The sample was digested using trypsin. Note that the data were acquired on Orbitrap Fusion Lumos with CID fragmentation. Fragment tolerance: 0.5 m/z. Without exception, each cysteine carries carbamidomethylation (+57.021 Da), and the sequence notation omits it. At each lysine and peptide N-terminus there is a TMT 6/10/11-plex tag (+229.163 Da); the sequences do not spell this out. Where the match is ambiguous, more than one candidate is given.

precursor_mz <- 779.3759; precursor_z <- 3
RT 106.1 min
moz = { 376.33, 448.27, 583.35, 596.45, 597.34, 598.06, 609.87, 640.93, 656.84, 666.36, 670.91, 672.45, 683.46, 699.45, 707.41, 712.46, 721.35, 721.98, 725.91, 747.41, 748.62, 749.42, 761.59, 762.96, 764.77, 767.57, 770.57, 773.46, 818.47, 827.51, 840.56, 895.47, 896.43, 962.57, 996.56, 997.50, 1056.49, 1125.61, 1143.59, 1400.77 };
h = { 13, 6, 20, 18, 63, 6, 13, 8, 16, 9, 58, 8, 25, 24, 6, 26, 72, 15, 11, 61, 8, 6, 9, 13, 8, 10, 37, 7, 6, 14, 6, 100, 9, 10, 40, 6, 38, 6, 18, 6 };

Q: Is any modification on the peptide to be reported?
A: No, there is none to report.

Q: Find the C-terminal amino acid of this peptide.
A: That is lysine (K).

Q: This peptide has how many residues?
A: The peptide is 15 residues long.

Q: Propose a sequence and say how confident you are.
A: YSSICSEHFTPDCFK (very strong, 99%)

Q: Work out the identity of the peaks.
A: 895.47 (y5+) | 721.35 (b10++) | 597.34 (b8++) | 670.91 (b9++) | 996.56 (y6+) | 1056.49 (b7+) | 712.46 (b10-H2O++) | 683.46 (y3+) | 1143.59 (y7+) | 827.51 (b12++) | 376.33 (y1+) | 666.36 (y3-NH3+) | 896.43 (y5+ 13C) | 640.93 (y8++) | 773.46 (precursor-H2O+++) | 448.27 (y5++) | 840.56 (b5+) | 818.47 (b12-H2O++) | 997.50 (y6+ 13C) | 1125.61 (y7-H2O+)